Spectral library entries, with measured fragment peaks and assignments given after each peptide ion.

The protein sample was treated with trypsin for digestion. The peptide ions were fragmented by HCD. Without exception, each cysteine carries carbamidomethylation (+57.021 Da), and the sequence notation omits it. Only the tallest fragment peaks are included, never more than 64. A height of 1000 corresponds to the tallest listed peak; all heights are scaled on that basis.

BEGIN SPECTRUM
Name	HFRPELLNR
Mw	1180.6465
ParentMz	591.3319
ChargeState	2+
# mz abundance Ion
83.06 39
84.04 86 immonium E-H2O
84.08 212
86.10 439 immonium L/I
87.06 68 immonium N
88.04 36
93.05 37
96.95 52
101.07 48
102.06 53 immonium E
110.06 31
110.07 1000 immonium H
112.09 182 immonium R-NH3
113.07 53
115.09 70
116.07 46
120.08 140 immonium F
127.09 60
129.10 244
130.09 52
136.08 168
138.07 73
147.11 70
157.11 40 y1-H2O
158.09 90 y1-NH3
175.12 455 y1
183.15 35
200.14 67
201.12 39
212.12 37
215.14 41
216.14 30
227.10 54 internal-PE
234.15 32
255.11 34
255.15 35
257.14 189 a2
258.15 68
272.14 60 y2-NH3
272.17 42
285.13 186 b2
287.15 34
289.16 32 y2
334.17 48 b5++
340.19 43 internal-PEL
376.71 38
390.71 35 b6++
406.20 49
424.21 49 b3-NH3
441.24 64 b3
515.33 89 y4
522.80 45 y8++
574.31 37
582.82 144 prec-NH3++
667.33 76 b5
724.40 39 y6-NH3
741.42 272 y6
780.41 54 b6
781.41 32
865.51 39
880.49 44 y7-NH3
1008.54 46
1025.55 36
1027.57 120 y8-NH3
END SPECTRUM
Reliability: 99%

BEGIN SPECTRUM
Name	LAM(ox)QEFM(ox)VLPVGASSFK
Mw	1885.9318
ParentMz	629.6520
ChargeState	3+
# mz abundance Ion
130.06 156
130.09 351 y1-NH3
136.08 774
141.06 101
141.10 156
143.12 107
147.11 503 y1
155.08 100
157.13 338 a2
158.09 117
159.08 135
159.09 176
169.10 114
169.13 609
173.13 227
175.09 106
175.12 410
183.11 140
183.15 165
185.13 253 b2
185.16 168
187.11 104
187.14 100
197.13 362
198.12 132
199.11 135
201.12 308
207.11 129
211.14 147
212.10 112
215.14 176
216.10 103 internal-GAS
219.15 114
225.10 145
226.12 189
227.10 116
228.13 99 internal-VGA
229.12 133
233.16 203
235.11 302
249.12 109
254.15 387 internal-PVG
258.11 122
258.14 124
276.10 156
294.18 302 y2
297.19 139
325.19 235 internal-PVGA
332.16 116 b3
373.21 143
381.21 190 y3
396.72 98 y8++
412.22 97 internal-PVGAS
460.22 129 b4
468.24 267 y4
539.28 103 y5
589.26 364 b5
596.30 543 y6
695.37 219 y7
719.31 111 b6-NH3
736.33 400 b6
792.42 1000 y8
819.37 131 b7-CH4SO
883.36 133 b7
END SPECTRUM
Reliability: 99%

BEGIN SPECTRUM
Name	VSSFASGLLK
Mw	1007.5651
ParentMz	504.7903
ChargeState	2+
# mz abundance Ion
70.03 14
70.07 176
72.08 466 immonium V
74.06 24
84.04 47
84.08 108 immonium K-NH3
86.10 323 immonium L/I
87.06 14
101.07 17
102.06 36
103.05 19
110.07 61
116.07 13
120.08 1000 immonium F
127.09 20
129.10 104 y1-H2O
130.09 56 y1-NH3
136.08 56
141.10 19
143.12 15 internal-GL-CO
147.11 122 y1
157.13 13
159.09 15
159.11 88 a2
169.10 27 b2-H2O
171.11 22 internal-GL
173.13 40
175.12 34
187.11 55 b2
197.13 23
199.11 37
201.12 20
207.11 52 internal-SF-CO
215.14 26
227.10 66
229.15 16
233.16 22
235.11 18 internal-SF
240.13 17 internal-SGL-H2O
243.13 18
249.12 27
256.13 15 b3-H2O
258.14 56 internal-SGL
260.20 41 y2
263.14 18
267.15 143
276.16 32
277.12 38
295.14 21
301.19 13
326.17 14
329.18 17 internal-ASGL
355.20 17
373.21 218
430.30 15 y4
432.19 13
474.25 45
517.34 28 y5
554.30 17
588.37 41 y6
716.38 27
735.44 19 y7
822.47 22 y8
909.49 15
END SPECTRUM
Reliability: 99%